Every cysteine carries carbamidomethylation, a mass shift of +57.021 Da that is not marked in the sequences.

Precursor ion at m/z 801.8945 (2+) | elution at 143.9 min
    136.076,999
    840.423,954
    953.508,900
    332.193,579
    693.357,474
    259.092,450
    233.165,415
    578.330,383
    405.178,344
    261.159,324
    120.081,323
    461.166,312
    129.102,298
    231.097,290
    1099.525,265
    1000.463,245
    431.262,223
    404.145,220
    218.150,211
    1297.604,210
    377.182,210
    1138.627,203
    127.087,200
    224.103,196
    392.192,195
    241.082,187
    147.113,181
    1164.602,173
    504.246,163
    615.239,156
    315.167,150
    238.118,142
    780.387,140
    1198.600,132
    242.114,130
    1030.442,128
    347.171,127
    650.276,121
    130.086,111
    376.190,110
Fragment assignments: 120.081 -> immonium F, 129.102 -> y(1)-H2O, 130.086 -> y(1)-NH3, 136.076 -> immonium Y, 147.113 -> y(1), 218.150 -> y(2), 231.097 -> a(2), 233.165 -> LF-CO internal, 241.082 -> b(2)-H2O, 259.092 -> b(2), 261.159 -> LF internal, 315.167 -> y(3)-NH3, 332.193 -> y(3), 392.192 -> YGK(+43.01) internal, 404.145 -> b(3)-H2O, 431.262 -> y(4), 461.166 -> b(4)-H2O, 578.330 -> y(5), 650.276 -> b(5), 693.357 -> y(6), 840.423 -> y(7), 953.508 -> y(8), 1164.602 -> y(10)-NH3
Proposed peptide: EEYGK(+43.01)LFDFVNAK (prob. 98%)
Modified residues: carbamylation on K5 | Precursor error: +1.2 ppm | Order not fixed by the main ion series: Y3-K5

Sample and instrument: The sample originates from Homo sapiens. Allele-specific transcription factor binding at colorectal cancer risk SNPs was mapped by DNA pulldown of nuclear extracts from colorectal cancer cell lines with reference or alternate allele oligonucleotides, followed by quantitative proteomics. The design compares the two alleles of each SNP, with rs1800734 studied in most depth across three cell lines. Sample details: strain: LoVo. The peptides come from proteins digested with trypsin. Note that fragmentation was by HCD.